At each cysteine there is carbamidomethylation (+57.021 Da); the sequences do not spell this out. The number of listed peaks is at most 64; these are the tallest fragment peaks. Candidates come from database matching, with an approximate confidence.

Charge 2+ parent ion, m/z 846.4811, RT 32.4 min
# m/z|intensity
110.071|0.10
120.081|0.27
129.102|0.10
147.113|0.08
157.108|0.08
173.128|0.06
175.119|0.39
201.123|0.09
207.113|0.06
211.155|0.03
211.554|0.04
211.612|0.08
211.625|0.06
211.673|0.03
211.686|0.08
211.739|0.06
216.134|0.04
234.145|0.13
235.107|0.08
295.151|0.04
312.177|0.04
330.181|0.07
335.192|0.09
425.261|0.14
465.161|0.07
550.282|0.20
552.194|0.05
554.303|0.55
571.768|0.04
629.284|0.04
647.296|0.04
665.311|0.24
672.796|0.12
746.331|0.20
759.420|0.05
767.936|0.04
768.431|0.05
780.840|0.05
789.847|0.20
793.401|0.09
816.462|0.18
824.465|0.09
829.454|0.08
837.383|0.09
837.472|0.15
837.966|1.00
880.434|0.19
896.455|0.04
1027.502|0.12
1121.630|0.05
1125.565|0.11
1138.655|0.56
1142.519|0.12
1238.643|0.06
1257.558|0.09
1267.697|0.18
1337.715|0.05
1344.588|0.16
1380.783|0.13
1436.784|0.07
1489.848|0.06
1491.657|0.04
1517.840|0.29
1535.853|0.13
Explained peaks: prec-NH3++ = 837.966; b10+ = 1138.655; y4+ = 554.303; y1+ = 175.119; b13+ = 1517.840; b11+ = 1267.697; prec-H2O++ = 837.472; y3+ = 425.261; y13+ = 1535.853; b12+ = 1380.783; y9+ = 1125.565; immonium H = 110.071; y1-H2O+ = 157.108; y12+ = 1436.784; a13+ = 1489.848; y10+ = 1238.643; y11+ = 1337.715; b13++ = 759.420; y13++ = 768.431; b10-NH3+ = 1121.630; y2-NH3+ = 295.151; y2+ = 312.177; y7+ = 896.455
First choice: RVVVITQNIDELHR
Chance of being right: 99%
Elemental formula: C73H126N24O22; Error: -0.1 ppm; Matched intensity: 52%; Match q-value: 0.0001; Protein match: NAD-dependent protein deacylase sirtuin-5, mitochondrial (SIRT5, Q9NXA8); Position in protein: 134-147

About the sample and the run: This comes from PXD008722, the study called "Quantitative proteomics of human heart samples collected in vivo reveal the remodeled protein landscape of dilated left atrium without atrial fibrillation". The sample was prepared from Homo sapiens. Sample details: material: right atrium biopsy; clinical group: mitral valve regurgitation; fraction: 4. Peptides were produced with trypsin as the protease. Fragmentation by HCD; spectra measured on Q Exactive.